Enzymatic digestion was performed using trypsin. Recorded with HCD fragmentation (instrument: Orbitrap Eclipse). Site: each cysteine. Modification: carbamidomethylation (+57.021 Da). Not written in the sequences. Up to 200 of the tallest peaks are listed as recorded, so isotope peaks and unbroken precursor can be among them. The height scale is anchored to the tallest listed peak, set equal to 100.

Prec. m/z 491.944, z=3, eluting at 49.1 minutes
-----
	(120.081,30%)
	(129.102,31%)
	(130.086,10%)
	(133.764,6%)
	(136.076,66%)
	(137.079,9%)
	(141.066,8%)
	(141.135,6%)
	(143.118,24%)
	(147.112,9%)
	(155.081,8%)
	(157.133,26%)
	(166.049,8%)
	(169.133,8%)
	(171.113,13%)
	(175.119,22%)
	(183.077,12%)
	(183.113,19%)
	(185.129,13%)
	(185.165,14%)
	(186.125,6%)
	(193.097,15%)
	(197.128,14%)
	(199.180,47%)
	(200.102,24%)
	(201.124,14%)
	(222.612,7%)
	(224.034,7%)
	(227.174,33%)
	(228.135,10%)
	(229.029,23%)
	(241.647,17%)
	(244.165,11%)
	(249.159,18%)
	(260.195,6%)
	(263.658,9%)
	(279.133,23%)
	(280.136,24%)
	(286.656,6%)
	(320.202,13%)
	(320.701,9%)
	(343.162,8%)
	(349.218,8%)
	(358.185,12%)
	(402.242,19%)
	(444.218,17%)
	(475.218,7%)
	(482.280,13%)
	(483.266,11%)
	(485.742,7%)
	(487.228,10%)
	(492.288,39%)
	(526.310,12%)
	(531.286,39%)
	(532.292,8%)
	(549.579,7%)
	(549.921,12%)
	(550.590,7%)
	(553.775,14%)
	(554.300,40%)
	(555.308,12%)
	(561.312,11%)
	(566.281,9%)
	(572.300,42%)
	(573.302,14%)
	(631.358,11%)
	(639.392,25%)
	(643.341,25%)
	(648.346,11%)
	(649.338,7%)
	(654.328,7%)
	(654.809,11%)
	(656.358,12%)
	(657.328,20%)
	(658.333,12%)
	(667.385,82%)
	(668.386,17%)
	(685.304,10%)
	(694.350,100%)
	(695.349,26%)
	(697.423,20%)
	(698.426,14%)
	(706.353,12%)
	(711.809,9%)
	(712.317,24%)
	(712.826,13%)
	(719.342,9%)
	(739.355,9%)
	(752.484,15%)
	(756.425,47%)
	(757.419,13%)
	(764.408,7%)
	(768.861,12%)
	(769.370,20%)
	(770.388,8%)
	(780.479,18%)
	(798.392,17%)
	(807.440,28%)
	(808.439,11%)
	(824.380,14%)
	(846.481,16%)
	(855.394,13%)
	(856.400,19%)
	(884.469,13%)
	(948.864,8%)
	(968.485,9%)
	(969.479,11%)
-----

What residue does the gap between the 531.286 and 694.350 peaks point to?
The spacing comes out at 163.064. That corresponds to tyrosine (Y), residue mass 163.063.

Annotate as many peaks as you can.
y1+ = 175.12; y3+ = 402.24; y4+ = 531.29; y5+ = 694.35; y6+ = 807.44; b3+ = 358.19; b5+ = 554.30; b6+ = 667.39; b7+ = 780.48; a5+ = 526.31; a6+ = 639.39; imm(Y) = 136.08; imm(Y) isotope = 137.08; y4+ isotope = 532.29; b5+ isotope = 555.31; b6+ isotope = 668.39; y5+ isotope = 695.35; y6+ isotope = 808.44

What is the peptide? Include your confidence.
SNRPVLIYEQVR (99%)